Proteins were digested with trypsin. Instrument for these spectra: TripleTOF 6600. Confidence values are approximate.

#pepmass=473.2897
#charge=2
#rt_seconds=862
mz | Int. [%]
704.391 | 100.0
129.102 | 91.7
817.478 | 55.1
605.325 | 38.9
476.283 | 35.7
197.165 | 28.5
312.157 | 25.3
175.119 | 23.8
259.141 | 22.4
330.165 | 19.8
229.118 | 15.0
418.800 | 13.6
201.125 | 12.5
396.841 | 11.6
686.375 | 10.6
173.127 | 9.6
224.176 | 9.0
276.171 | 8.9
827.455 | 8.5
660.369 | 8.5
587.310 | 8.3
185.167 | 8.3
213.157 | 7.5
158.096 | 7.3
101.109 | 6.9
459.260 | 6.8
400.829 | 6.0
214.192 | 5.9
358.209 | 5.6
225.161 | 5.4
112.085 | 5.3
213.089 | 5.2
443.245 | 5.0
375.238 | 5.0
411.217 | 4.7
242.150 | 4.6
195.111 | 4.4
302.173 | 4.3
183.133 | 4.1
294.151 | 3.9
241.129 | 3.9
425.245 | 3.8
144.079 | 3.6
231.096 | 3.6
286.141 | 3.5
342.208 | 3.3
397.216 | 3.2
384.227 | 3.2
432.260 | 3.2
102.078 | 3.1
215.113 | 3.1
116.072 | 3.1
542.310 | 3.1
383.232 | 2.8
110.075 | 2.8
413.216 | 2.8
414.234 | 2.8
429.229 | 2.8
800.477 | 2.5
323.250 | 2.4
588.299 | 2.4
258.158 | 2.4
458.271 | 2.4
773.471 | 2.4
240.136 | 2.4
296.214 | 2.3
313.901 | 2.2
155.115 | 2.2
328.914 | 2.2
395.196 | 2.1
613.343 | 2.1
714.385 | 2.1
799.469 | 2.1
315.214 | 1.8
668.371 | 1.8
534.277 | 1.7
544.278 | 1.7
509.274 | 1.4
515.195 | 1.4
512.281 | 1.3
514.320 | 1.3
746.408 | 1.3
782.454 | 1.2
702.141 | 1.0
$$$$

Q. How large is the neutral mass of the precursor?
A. 944.565 Da, i.e. (m/z − 1.00728) × 2.

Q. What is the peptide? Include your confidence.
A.
#1 KIVETVTR	99%

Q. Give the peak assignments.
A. a1 (101.109), immonium R-17 (112.085), int. TV-28 (173.127), y1 (175.119), int. TV (201.125), int. ET-18 (213.089), a2 (214.192), b2-18 (224.176), b2-17 (225.161), int. VE (229.118), int. ET (231.096), y2-18 (258.158), y2-17 (259.141), int. TVT (302.173), int. VET-18 (312.157), int. VET (330.165), y3-17 (358.209), y3 (375.238), y4-18 (458.271), y4-17 (459.260), y4 (476.283), y5-18 (587.310), y5-17 (588.299), y5 (605.325), y6 (704.391), y7-18 (799.469), y7 (817.478)

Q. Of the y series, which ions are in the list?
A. y1, y3, y4, y5, y6 and y7.